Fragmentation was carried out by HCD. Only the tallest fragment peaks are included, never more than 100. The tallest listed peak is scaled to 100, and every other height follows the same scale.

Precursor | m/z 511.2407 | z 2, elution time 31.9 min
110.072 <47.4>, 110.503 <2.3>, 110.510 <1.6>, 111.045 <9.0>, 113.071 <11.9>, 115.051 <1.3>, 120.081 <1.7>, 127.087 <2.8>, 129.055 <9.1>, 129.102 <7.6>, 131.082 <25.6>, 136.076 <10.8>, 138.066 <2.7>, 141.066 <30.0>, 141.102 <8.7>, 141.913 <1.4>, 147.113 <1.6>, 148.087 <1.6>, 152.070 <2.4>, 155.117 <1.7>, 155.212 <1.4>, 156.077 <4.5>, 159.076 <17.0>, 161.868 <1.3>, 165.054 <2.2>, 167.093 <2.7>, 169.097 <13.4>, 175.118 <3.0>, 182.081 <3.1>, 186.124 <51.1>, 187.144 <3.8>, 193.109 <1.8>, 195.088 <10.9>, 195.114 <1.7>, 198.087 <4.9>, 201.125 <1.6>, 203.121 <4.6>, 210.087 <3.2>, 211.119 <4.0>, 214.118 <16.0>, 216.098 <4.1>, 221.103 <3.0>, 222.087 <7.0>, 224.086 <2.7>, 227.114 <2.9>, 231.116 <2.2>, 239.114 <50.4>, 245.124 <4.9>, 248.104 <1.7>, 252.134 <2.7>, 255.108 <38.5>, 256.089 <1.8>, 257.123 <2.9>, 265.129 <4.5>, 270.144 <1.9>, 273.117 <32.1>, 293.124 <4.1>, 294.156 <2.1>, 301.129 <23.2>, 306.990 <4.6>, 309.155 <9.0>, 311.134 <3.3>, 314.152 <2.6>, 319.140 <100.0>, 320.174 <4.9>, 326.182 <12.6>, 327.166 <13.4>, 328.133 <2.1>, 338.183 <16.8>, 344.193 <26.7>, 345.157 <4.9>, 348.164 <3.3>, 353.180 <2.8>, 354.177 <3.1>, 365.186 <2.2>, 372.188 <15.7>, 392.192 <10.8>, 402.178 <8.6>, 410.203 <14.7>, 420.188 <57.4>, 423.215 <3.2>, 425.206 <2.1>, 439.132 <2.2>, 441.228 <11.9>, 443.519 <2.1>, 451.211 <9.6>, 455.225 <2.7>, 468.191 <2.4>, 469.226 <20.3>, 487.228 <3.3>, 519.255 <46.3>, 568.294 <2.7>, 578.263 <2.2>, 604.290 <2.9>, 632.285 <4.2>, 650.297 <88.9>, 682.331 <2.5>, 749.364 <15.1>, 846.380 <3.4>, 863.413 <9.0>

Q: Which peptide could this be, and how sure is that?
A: GTNVMVTHY
Conf.: 0.99

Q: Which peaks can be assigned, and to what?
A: 110.072: immonium H | 131.082: a2 | 136.076: immonium Y | 141.066: b2-H2O | 159.076: b2 | 182.081: y1 | 186.124: int NV-CO | 198.087: int TN-H2O | 201.125: int VT | 203.121: int VM-CO | 211.119: int TH-CO | 214.118: int NV | 216.098: int TN | 221.103: int TH-H2O | 231.116: int VM | 239.114: int TH | 245.124: a3 | 255.108: b3-H2O | 273.117: b3 | 301.129: y2-H2O | 319.140: y2 | 320.174: int VTH-H2O | 338.183: int VTH | 344.193: a4 | 345.157: int NVM | 354.177: b4-H2O | 372.188: b4 | 402.178: y3-H2O | 420.188: y3 | 469.226: int MVTH | 519.255: y4 | 632.285: y5-H2O | 650.297: y5 | 749.364: y6 | 846.380: y7-NH3 | 863.413: y7